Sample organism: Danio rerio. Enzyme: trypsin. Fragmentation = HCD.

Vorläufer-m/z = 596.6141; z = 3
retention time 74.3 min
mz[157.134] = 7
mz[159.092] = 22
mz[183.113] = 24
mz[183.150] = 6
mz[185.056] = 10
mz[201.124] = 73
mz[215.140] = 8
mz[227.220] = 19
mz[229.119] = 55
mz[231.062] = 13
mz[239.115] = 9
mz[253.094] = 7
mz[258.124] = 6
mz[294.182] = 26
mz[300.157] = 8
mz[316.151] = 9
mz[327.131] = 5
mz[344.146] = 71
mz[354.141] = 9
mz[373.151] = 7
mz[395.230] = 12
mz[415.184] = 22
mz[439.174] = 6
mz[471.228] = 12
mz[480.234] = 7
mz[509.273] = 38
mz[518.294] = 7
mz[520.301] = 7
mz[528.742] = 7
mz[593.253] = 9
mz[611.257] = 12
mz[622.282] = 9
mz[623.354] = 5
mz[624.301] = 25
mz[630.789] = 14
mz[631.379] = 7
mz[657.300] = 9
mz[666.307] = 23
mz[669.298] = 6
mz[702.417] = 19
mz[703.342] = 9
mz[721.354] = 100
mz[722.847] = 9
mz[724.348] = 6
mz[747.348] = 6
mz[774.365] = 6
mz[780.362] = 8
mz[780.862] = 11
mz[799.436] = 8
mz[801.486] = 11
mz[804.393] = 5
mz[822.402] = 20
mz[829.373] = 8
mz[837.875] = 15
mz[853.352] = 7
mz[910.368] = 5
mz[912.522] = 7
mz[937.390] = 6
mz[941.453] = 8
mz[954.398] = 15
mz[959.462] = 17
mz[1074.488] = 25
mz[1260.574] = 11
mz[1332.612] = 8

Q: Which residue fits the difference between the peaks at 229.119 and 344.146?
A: It works out to 115.027, which fits aspartate (D) (residue mass 115.027).

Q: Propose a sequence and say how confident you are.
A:
* IDDIAWDHTPN[+0.9840]NTFK: 90%
* IDDIAWDHTPNN[+0.9840]TFK: 10%
Positional isomers that this scan does not fully resolve.

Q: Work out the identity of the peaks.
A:
y2: 294.182
y3: 395.230
y4: 509.273
y5: 624.301
y6: 721.354
y7: 822.402
y8: 959.462
y8++: 480.234
y9: 1074.488
y10: 1260.574
y10++: 630.789
y11++: 666.307
y12++: 722.847
y13++: 780.362
y14++: 837.875
b2: 229.119
b3: 344.146
b7: 829.373
y6-H2O: 703.342
y7-H2O: 804.393
y8-H2O: 941.453
y8-H2O++: 471.228
y9-H2O++: 528.742
y11-H2O++: 657.300
a2: 201.124
a3: 316.151
int(DD): 231.062
int(HT): 239.115
int(DH): 253.094
int(AW): 258.124
int(DIA): 300.157
int(PN[+0.9840]N): 327.131
int(DHT): 354.141
int(AWD): 373.151
int(DDIA): 415.184
int(WDH): 439.174
imm. W: 159.092
y13++ isotope: 780.862

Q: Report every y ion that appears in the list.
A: y2, y3, y4, y5, y6, y7, y8, y9, y10, y11, y12, y13 and y14.